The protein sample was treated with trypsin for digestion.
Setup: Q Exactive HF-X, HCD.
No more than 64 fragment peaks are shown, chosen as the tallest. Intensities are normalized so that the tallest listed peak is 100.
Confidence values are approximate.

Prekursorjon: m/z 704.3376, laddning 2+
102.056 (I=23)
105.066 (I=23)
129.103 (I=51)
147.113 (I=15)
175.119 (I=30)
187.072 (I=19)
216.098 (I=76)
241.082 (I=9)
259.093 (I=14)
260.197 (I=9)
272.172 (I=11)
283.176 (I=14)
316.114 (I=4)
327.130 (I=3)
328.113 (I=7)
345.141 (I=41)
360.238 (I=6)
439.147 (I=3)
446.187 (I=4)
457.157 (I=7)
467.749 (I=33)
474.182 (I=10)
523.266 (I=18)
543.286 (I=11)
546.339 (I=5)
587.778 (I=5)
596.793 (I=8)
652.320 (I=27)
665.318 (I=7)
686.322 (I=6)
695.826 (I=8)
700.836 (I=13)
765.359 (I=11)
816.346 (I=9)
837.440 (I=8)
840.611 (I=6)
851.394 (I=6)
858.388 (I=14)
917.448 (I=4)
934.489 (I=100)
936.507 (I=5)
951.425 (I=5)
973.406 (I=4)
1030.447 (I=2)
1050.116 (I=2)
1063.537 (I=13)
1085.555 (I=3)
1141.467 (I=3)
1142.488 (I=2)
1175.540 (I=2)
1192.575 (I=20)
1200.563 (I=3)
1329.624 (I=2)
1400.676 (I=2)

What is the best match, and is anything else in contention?
SQEEPGKGSFWR 0.99

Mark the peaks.
175.119,y(1)
652.320,y(5)
837.440,y(7)
934.489,y(8)
467.749,y(8)++
1063.537,y(9)
1192.575,y(10)
596.793,y(10)++
216.098,b(2)
345.141,b(3)
474.182,b(4)
523.266,y(9)-H2O++
1175.540,y(10)-NH3
327.130,b(3)-H2O
328.113,b(3)-NH3
457.157,b(4)-NH3
1030.447,b(10)-NH3
446.187,a(4)
695.826,precursor-NH3++
241.082,internal EE-H2O
259.093,internal EE
283.176,internal PGK
102.056,imm. E

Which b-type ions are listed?
b2, b3 and b4.

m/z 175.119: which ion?
m/z 175.119 is due to y(1), that is, the last residue (R), charge 1+.

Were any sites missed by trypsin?
The count is 1, after K7.